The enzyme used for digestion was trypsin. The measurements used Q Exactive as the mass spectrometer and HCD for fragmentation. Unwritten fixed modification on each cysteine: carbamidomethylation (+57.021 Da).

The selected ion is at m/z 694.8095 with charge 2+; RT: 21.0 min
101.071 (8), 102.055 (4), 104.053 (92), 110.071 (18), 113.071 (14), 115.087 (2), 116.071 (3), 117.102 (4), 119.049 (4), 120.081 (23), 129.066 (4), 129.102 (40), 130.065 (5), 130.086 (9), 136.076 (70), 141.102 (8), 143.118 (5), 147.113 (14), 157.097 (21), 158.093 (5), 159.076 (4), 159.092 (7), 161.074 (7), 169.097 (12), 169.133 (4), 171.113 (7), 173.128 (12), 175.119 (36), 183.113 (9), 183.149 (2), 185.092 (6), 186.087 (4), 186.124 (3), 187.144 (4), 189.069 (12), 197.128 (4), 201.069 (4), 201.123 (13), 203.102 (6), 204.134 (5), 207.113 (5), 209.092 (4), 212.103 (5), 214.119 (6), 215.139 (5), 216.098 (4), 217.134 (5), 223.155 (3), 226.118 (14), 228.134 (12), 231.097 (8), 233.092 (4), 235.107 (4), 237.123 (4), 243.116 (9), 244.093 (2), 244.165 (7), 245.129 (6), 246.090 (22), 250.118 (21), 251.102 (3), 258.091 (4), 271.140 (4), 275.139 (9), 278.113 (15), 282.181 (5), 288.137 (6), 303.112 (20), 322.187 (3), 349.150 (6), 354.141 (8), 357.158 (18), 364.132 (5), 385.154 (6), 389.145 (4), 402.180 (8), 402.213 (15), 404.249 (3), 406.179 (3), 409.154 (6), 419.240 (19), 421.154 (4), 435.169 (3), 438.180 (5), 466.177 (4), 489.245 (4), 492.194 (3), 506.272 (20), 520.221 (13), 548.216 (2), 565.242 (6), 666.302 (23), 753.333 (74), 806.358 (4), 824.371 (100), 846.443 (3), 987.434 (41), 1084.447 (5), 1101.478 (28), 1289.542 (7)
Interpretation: VGMNYASCSPFR
Confidence in the match: confident, 99%
Next best: none
Formula: C59H89N17O18S2
Monoisotopic mass: 1387.6013 Da
Error: +2.3 ppm
Share of listed intensity explained: 68%
Precursor neutral mass: 1387.604 Da
Identified fragments:
824.371  y7
104.053  Imm-M
753.333  y6
136.076  Imm-Y
987.434  y8
129.102  a2
175.119  y1
1101.478  y9
120.081  Imm-F
666.302  y5
246.090  MN internal
250.118  NY-CO internal
157.097  b2
303.112  GMN internal
506.272  y4
419.240  y3
402.213  y3-NH3
278.113  NY internal
189.069  GM internal
402.180  b4
161.074  GM-CO internal
1289.542  y11
288.137  b3
565.242  b5
349.150  NYA internal
385.154  b4-NH3
245.129  PF internal
409.154  MNY internal
185.092  SP internal
217.134  PF-CO internal
158.093  y1-NH3
207.113  YA-CO internal
1084.447  y9-NH3
806.358  y7-H2O
489.245  y4-NH3
235.107  YA internal
159.076  AS internal
466.177  GMNY internal
322.187  y2
492.194  CSPF internal
548.216  b5-NH3